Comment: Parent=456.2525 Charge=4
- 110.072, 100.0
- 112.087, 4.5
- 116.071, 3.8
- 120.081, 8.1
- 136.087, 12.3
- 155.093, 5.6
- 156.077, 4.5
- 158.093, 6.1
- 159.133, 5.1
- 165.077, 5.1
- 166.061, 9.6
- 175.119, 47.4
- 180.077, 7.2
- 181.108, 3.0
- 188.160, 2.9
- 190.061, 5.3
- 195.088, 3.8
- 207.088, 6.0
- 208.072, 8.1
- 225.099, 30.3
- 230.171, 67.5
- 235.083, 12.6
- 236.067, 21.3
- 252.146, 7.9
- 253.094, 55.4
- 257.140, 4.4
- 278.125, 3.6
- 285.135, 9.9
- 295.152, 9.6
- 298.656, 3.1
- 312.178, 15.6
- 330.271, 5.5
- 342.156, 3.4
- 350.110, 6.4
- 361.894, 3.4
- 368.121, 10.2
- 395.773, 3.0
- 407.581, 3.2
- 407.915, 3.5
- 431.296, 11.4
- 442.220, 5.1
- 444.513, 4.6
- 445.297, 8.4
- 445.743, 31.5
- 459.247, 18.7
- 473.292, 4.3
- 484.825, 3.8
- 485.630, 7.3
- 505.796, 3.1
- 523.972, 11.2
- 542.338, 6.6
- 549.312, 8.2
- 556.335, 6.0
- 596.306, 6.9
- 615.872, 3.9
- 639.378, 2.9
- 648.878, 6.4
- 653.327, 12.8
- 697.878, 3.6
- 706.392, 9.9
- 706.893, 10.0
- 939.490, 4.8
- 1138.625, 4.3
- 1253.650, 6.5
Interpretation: DHDK(+229.16)SK(+229.16)GHFHR
Confidence in the match: 99%
PTMs: a TMT 6/10/11-plex tag on K4 and a TMT 6/10/11-plex tag on K6
Theoretical neutral mass: 1820.9800 Da
Mass error: +0.5 ppm
Bonds covered: 9 of 10
From protein: Semenogelin-1 (SEMG1, P04279)
Location: 115-125
Taxon: Homo sapiens
Residues whose order the peaks leave open: D1-H2
Fragment annotation: Imm-H at 110.072, Imm-R-NH3 at 112.087, Imm-F at 120.081, y1-NH3 at 158.093, y1 at 175.119, int GH at 195.088, a2 at 225.099, cleaved tag at 230.171, b2-H2O at 235.083, b2 at 253.094, int HF-CO at 257.140, int HF at 285.135, y2-NH3 at 295.152, y4++ at 298.656, y2 at 312.178, int GHF at 342.156, b3-H2O at 350.110, b3 at 368.121, y3-NH3 at 442.220, int K(+229.16)S at 445.297, y3 at 459.247, int DK(+229.16) at 473.292, y8+++ at 485.630, y6++ at 505.796, y9+++ at 523.972, y7++ at 549.312, y4 at 596.306, int SK(+229.16)GH at 639.378, y5 at 653.327

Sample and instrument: Organism: Homo sapiens. Digestion: trypsin. Run on LTQ Orbitrap Velos, fragmented with HCD.